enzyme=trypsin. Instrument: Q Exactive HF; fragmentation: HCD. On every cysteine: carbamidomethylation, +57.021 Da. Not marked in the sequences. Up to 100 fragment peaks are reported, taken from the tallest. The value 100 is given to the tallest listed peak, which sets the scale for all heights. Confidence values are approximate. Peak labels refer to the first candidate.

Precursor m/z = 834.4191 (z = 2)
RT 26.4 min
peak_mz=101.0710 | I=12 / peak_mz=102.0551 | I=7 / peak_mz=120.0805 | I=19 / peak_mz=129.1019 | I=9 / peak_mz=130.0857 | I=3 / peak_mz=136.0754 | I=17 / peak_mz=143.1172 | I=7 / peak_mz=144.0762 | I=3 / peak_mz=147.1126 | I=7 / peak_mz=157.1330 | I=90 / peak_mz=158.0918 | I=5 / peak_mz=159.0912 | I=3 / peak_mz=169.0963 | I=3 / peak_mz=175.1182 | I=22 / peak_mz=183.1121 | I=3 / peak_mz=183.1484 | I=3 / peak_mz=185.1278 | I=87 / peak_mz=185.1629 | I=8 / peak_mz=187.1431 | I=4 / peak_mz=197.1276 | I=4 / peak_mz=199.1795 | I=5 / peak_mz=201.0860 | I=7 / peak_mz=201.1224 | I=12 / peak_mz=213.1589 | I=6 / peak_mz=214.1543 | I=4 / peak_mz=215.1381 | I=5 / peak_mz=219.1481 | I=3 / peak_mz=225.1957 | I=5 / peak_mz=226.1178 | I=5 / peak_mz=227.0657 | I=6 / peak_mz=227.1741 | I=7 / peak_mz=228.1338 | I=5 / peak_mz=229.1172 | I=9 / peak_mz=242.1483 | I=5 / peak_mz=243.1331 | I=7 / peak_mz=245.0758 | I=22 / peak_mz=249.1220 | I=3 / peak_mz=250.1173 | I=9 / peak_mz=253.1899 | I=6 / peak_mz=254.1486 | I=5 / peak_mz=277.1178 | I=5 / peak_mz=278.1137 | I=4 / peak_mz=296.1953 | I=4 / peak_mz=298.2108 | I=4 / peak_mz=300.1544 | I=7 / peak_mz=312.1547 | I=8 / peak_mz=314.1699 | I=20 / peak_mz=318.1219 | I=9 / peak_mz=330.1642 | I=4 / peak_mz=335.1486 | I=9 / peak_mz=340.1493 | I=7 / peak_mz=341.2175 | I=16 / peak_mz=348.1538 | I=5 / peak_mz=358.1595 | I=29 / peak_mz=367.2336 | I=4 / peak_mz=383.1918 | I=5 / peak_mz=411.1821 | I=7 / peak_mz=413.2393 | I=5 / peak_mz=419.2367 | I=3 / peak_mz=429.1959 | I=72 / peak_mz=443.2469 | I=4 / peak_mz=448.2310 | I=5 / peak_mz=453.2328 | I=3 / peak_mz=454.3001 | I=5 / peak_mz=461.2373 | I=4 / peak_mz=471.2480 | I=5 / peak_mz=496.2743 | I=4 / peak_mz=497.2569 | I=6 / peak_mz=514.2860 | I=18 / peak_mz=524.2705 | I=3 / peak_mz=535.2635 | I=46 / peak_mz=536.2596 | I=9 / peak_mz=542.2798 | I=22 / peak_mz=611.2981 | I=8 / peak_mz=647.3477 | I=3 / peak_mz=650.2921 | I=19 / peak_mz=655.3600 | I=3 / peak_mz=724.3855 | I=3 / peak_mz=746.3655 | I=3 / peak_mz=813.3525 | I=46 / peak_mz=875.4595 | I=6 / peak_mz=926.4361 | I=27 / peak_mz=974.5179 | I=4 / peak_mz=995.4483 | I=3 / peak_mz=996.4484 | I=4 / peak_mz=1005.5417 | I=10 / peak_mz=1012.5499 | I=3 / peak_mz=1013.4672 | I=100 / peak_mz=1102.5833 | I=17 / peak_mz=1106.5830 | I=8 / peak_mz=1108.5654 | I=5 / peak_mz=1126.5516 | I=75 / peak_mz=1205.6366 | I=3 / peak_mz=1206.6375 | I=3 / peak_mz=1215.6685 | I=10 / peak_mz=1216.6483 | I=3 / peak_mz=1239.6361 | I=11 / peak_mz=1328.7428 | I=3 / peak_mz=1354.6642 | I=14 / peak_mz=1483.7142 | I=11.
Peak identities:
m/z 175.1182: y1
m/z 335.1486: y2
m/z 448.2310: y3
m/z 535.2635: y4
m/z 650.2921: y5
m/z 813.3525: y6
m/z 926.4361: y7
m/z 1013.4672: y8
m/z 1126.5516: y9
m/z 1239.6361: y10
m/z 1354.6642: y11
m/z 1483.7142: y12
m/z 185.1278: b2
m/z 314.1699: b3
m/z 429.1959: b4
m/z 542.2798: b5
m/z 655.3600: b6
m/z 158.0918: y1-NH3
m/z 318.1219: y2-NH3
m/z 995.4483: y8-H2O
m/z 996.4484: y8-NH3
m/z 411.1821: b4-H2O
m/z 524.2705: b5-H2O
m/z 724.3855: b7-H2O
m/z 157.1330: a2
m/z 514.2860: a5
m/z 183.1121: internal IS-H2O
m/z 199.1795: internal II-CO
m/z 201.1224: internal IS
m/z 215.1381: internal IE-CO
m/z 227.0657: internal ED-H2O
m/z 227.1741: internal II
m/z 229.1172: internal DI
m/z 243.1331: internal IE
m/z 245.0758: internal ED
m/z 340.1493: internal IED-H2O
m/z 358.1595: internal IED
m/z 102.0551: imm E
m/z 136.0754: imm Y
Proposed sequence: AIEDIISLYDSICR [very strong]
Mods: only the fixed ones; Molecular formula: C72H118N18O25S; Calculated mass: 1666.8236 Da; Intensity explained: 71%; Bonds covered: 12 of 13; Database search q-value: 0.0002; Order taken from the database: A1-I2